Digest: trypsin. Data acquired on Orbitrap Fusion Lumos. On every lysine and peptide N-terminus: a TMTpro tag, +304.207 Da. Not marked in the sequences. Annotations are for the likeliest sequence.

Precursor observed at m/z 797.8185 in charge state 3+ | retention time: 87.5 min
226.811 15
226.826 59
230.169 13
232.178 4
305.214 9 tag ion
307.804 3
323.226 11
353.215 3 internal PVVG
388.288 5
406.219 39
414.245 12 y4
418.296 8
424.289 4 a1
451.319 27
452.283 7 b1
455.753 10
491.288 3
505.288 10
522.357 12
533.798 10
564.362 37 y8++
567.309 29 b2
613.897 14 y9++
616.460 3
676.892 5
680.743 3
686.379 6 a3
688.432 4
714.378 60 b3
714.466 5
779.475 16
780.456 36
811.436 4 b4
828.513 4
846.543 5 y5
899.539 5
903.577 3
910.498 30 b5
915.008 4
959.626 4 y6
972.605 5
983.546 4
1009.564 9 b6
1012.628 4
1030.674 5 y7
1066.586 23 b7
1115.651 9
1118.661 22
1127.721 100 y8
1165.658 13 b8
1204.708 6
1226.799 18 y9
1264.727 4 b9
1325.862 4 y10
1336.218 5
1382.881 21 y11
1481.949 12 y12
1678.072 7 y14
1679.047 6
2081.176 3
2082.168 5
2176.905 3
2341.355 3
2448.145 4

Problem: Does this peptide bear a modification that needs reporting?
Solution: Nope.

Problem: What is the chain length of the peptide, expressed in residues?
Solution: 17 amino acid residues.

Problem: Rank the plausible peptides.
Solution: FDFPVVGVVPAIKPAAR
Match probability: 99%
Close rivals: nothing close

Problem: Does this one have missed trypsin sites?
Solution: Missed sites: 0.

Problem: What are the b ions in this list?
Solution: b1, b2, b3, b4, b5, b6, b7, b8 and b9.

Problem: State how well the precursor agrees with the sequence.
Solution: The calculated m/z is 797.8184, so the error is +0.1 ppm.

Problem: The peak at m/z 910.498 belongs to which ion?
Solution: That peak, m/z 910.498, is b5: the first 5 residues (FDFPV), charge 1+.